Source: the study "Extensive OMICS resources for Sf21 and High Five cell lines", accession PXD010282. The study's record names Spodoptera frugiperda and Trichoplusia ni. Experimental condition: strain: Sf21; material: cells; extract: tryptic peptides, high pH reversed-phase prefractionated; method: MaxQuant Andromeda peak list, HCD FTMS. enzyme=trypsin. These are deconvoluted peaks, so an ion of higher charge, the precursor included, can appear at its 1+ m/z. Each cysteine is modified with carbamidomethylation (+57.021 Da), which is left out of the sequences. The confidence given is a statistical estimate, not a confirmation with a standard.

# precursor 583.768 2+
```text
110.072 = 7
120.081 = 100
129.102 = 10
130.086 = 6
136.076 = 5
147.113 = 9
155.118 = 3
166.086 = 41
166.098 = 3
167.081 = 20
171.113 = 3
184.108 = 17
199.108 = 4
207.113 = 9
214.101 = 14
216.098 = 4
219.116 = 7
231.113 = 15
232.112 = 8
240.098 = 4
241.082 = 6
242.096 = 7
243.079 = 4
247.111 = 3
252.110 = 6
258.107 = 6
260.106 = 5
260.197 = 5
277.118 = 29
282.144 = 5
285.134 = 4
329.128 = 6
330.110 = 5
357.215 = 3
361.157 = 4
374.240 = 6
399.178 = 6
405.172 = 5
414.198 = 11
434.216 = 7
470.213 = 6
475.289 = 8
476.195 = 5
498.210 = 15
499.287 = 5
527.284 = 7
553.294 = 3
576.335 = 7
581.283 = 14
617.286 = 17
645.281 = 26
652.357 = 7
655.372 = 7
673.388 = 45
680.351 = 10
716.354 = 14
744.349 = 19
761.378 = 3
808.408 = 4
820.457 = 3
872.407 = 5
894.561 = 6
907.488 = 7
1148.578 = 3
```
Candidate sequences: {"M(+15.99)VNHFVQEF": "very strong"}
Mods: oxidation on M1; Elemental formula: C53H75N13O15S; Matched intensity: 50%; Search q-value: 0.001; Observed mass: 1165.521 Da
Fragment matches:
110.07: immonium H
120.08: immonium F
166.09: y1
219.12: a2
247.11: b2
277.12: y2-H2O
361.16: b3
399.18: internal-NHF
405.17: y3-H2O
434.22: b4-CH4SO
498.21: b4
581.28: b5-CH4SO
617.29: a5
645.28: b5
680.35: b6-CH4SO
716.35: a6
744.35: b6
808.41: b7-CH4SO
872.41: b7